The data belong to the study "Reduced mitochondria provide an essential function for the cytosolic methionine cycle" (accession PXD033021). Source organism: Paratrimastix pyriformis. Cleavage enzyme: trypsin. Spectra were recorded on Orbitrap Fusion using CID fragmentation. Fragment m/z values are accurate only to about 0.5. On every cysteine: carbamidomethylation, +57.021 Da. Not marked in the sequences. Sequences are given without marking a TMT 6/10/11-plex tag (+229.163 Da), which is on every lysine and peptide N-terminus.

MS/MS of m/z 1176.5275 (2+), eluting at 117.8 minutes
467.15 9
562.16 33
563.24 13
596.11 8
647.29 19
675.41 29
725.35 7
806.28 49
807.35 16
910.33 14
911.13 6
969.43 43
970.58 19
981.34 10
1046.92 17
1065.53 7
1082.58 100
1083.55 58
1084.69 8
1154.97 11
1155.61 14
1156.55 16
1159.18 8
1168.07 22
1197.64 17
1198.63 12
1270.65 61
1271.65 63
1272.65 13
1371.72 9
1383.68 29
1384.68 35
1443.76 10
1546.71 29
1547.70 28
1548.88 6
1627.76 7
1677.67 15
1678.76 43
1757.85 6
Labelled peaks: y3 = 467.15; y4 = 596.11; y5 = 725.35; y7 = 910.33; y8 = 981.34; y9 = 1082.58; y10 = 1197.64; y11 = 1383.68; y12 = 1546.71; y13 = 1677.67; b3 = 562.16; b4 = 675.41; b5 = 806.28; b6 = 969.43; b7 = 1155.61; b8 = 1270.65; b9 = 1371.72; b12 = 1627.76; y9-NH3 = 1065.53; a4 = 647.29; b3 M+1 = 563.24; b5 M+1 = 807.35; y7 M+1 = 911.13; b6 M+1 = 970.58; y9 M+1 = 1083.55; y10 M+1 = 1198.63; y12 M+1 = 1547.70
ID: SMNIMYWDTAGQEEYER
Reliability: confident, 99%
PTMs: only the fixed ones
Elemental formula: C99[13C]4H151N24[15N]O34S2
Precursor error: +0.1 ppm
Species: Paratrimastix pyriformis
Precursor neutral mass: 2351.040 Da
Order taken from the database: S1-N3, G11-Q12, Y15-R17